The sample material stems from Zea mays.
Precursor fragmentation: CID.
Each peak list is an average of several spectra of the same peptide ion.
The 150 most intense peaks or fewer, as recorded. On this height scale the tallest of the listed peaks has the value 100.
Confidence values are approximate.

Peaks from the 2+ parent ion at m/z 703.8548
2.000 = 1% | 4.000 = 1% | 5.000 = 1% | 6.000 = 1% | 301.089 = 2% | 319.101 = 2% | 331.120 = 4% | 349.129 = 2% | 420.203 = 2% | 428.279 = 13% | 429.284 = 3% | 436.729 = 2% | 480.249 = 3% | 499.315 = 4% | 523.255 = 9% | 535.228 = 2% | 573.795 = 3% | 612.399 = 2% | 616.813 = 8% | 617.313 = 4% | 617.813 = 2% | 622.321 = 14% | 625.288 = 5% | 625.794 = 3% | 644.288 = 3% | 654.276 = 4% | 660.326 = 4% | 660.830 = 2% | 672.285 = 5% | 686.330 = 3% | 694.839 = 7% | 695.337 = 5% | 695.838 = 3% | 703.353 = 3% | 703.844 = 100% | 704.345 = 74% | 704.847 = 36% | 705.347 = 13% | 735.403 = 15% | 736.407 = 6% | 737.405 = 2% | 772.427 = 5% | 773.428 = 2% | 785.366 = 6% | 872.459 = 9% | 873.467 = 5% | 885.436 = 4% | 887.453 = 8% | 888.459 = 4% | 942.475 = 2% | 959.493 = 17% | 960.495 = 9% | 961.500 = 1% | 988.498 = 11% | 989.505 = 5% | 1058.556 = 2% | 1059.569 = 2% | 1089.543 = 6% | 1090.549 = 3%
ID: SSSSVSHLVSNFR (0.99)
Modified residues: none | Molecular formula: C59H95N19O21 | Intensity explained: 77% | Bond coverage: 7 of 12
Labelled peaks: y4 at 523.255 | y5 at 622.321 | y6 at 735.403 | y7 at 872.459 | y7(2+) at 436.729 | y8 at 959.493 | y8(2+) at 480.249 | y9 at 1058.556 | y12(2+) at 660.326 | b4 at 349.129 | b6 at 535.228 | b7 at 672.285 | b8 at 785.366 | b4-18 at 331.120 | b7-18 at 654.276 | a7 at 644.288 | prec-18(2+) at 694.839 | prec(2+) at 703.844 | y12(2+) M+1 at 660.830 | prec-18(2+) M+1 at 695.337 | prec-18(2+) M+2 at 695.838 | prec(2+) M+1 at 704.345 | prec(2+) M+2 at 704.847 | prec(2+) M+3 at 705.347 | y6 M+1 at 736.407 | y6 M+2 at 737.405 | y7 M+1 at 873.467 | y8 M+1 at 960.495 | y8 M+2 at 961.500 | y9 M+1 at 1059.569